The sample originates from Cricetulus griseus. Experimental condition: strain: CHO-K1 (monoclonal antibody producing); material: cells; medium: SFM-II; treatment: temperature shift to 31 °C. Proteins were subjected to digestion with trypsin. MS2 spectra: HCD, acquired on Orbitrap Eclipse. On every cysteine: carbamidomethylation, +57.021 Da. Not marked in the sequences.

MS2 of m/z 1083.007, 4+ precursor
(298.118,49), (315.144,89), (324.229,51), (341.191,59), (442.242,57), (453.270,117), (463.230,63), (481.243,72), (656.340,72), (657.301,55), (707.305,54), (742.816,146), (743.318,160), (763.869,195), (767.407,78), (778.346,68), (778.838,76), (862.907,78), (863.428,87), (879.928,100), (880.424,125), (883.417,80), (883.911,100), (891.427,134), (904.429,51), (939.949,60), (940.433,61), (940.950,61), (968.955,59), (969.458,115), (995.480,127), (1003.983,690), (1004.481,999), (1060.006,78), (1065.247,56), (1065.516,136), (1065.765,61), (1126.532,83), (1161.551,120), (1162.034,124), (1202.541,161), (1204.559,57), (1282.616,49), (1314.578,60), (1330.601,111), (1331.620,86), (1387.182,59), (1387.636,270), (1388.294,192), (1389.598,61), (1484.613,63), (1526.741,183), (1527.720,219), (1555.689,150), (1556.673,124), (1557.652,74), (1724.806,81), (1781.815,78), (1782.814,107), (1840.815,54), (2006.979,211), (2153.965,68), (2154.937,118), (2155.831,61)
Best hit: APPYCLAEAHQDMAPILEWQPQGPTPVQGCSLEDVTGHK as its M+1 isotope (confidence 50%); APPYCLAEAHQDMAPILEWQ[+0.9840]PQGPTPVQGCSLEDVTGHK (confidence 35%)
The extra dalton could be deamidation or an isotope peak.
From protein: Endoglin (Eng, A0A8C2MBV1)
What each peak is, assuming the first: 315.144 int(WQ), 324.229 int(PIL), 341.191 y3, 442.242 y4, 453.270 int(PILE), 481.243 int(PQGPT), 656.340 y6, 657.301 y12-NH3++, 742.816 b13++, 743.318 b13++ 13C, 763.869 y14++, 767.407 int(PILEWQ), 778.346 b14++, 862.907 y16++, 883.417 b16++, 883.911 b16++ 13C, 891.427 y17++, 939.949 b17++, 995.480 b18-H2O++, 1003.983 y19++, 1004.481 b18++, 1161.551 b20++, 1202.541 y11, 1330.601 y12, 1387.182 y25++, 1484.613 b13, 1526.741 y14, 1555.689 b14, 1724.806 y16, 1781.815 y17, 1782.814 y17 13C, 2006.979 y19